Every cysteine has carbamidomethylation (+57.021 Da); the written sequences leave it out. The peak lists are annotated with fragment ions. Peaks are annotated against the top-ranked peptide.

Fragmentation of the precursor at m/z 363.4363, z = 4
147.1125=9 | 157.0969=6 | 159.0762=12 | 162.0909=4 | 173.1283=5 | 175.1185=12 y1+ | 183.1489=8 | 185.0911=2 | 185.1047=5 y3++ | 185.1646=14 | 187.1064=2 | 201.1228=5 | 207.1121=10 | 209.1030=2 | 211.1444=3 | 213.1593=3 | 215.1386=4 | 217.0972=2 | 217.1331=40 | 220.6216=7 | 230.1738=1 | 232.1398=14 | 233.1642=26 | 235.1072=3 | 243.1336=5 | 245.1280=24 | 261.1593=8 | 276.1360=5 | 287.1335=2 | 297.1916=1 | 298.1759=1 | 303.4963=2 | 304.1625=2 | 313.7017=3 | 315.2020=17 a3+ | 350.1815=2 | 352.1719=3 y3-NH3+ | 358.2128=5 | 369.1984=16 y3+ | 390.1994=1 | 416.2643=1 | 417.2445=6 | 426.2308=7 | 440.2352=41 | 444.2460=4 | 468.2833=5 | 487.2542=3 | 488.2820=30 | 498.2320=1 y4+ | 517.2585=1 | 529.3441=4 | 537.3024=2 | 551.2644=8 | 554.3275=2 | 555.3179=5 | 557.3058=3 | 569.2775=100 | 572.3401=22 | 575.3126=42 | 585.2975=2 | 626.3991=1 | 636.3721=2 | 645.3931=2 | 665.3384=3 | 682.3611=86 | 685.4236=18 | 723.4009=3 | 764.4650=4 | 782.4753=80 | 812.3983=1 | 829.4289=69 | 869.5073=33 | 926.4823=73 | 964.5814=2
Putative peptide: TQILCSHLEGHR
ID confidence: 80%
Alternatives: another sequence or form 20%

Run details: Species of origin: Homo sapiens. Sample details: material: kidney glomeruli (laser-microdissected, FFPE biopsy); clinical group: membranous nephropathy. The protease here was trypsin. MS/MS acquired on Q Exactive.